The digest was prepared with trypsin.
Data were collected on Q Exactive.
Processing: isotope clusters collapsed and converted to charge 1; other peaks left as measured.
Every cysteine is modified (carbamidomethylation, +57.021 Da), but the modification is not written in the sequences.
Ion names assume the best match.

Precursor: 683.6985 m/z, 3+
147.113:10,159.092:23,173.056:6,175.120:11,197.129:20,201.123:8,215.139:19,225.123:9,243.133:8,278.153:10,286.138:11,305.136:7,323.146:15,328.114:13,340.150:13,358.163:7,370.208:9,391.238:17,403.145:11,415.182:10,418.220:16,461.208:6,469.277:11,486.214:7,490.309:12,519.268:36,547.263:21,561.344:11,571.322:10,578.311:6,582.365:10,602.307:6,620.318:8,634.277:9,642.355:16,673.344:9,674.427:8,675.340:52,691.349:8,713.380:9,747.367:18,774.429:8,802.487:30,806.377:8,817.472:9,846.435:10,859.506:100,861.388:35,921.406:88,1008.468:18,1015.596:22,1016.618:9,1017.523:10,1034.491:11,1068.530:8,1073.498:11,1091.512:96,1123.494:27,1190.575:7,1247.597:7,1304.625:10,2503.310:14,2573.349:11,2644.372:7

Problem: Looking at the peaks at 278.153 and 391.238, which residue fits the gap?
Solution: The gap is 113.085, which matches leucine or isoleucine (L/I), residue mass 113.084.

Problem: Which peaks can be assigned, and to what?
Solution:
y1: 147.113
y2: 278.153
y3: 391.238
y4: 490.309
y5: 561.344
y6: 674.427
y8: 802.487
y9: 859.506
y11: 1015.596
b3: 323.146
b5: 519.268
b6: 620.318
b7: 691.349
b8: 806.377
b9: 921.406
b9++: 461.208
b10: 1034.491
b11: 1091.512
b12: 1190.575
b13: 1247.597
b14: 1304.625
b3-H2O: 305.136
b6-H2O: 602.307
b7-H2O: 673.344
b11-H2O: 1073.498
internal-PV: 197.129
internal-VT: 201.123
internal-DLG: 286.138
internal-TADD: 403.145
internal-ADDL: 415.182

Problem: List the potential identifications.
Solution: HGQPVTADDLGVGGALAVLMK (99%)

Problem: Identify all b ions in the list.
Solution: b3, b5, b6, b7, b8, b9, b10, b11, b12, b13 and b14.

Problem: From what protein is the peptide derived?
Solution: C-1-tetrahydrofolate synthase, cytoplasmic (NEMVEDRAFT_v1g158170, A7RG51), residues 597 to 617.

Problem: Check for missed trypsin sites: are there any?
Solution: No.

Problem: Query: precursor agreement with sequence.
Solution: m/z calculated: 683.6981. Resulting error: +0.6 ppm.